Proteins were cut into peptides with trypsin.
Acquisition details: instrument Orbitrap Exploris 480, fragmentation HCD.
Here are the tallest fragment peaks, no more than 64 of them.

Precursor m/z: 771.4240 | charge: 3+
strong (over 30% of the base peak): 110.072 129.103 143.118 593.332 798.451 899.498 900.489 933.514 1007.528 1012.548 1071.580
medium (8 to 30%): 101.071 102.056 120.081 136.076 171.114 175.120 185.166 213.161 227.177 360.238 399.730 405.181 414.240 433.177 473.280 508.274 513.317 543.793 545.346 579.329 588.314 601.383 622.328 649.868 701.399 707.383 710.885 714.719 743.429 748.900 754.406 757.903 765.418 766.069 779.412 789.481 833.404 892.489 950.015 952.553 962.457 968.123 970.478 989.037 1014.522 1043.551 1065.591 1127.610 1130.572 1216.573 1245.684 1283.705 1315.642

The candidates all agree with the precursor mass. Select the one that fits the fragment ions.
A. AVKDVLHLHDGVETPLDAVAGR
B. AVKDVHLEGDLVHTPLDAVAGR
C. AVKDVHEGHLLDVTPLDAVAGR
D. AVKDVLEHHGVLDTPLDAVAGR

It's D: AVKDVLEHHGVLDTPLDAVAGR. Matched b and y ions stand at 17 for A, 17 for B, 17 for C and 24 for D.

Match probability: 99%
Fragment assignments:
  102.06 imm. E
  110.07 imm. H
  143.12 a2
  171.11 b2
  175.12 y1
  185.17 internal VL-CO
  213.16 internal VL
  399.73 y8++
  414.24 b4
  473.28 y5
  543.79 b10++
  588.31 y6
  593.33 b11++
  649.87 b12++
  701.40 y7
  707.38 b13++
  710.89 y14++
  714.72 y20+++
  748.90 b14-H2O++
  757.90 b14++
  765.42 parent-H2O+++
  779.41 y15++
  798.45 y8
  892.49 b8
  899.50 y9
  900.49 y17++
  950.02 y18++
  1007.53 y19++
  1014.52 y10
  1071.58 y20++
  1127.61 y11
  1283.71 y13